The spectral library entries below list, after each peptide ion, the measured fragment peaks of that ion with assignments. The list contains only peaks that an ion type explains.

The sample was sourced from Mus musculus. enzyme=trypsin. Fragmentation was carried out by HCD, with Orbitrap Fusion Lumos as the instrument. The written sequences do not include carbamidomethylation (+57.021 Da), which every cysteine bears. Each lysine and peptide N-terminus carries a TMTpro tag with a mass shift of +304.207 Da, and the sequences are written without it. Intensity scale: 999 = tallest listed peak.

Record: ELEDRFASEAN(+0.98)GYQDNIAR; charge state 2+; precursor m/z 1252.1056
112.087 26 imm(R-NH3)
158.093 26 y_1-NH3
175.119 224 y_1
200.139 51 internal NI-CO
228.134 29 internal NI
229.130 48 y_2-NH3
246.156 38 y_2
359.240 32 y_3
434.257 101 b_1
456.256 79 y_4-NH3
473.283 678 y_4
547.342 50 b_2
571.285 29 y_5-NH3
676.382 57 b_3
784.382 85 b_11++
791.409 137 b_4
848.387 56 y_15-NH3++
856.903 346 y_15++
879.430 32 y_7
894.431 44 b_13++
914.418 103 y_16++
936.454 999 y_8
947.504 34 b_5
1015.967 96 b_15++
1035.484 112 y_18++
1064.477 43 b_16-NH3++
1072.989 96 b_16++
1122.517 103 y_10
1129.533 43 b_17++
1165.045 34 b_18++
1243.096 249 p-H2O++
1353.696 59 a_9
1381.684 56 b_9
1409.635 62 y_13
1549.744 36 b_11-H2O
1550.729 39 b_11-NH3
1556.694 64 y_14
1567.756 383 b_11
Chance of being right: 99%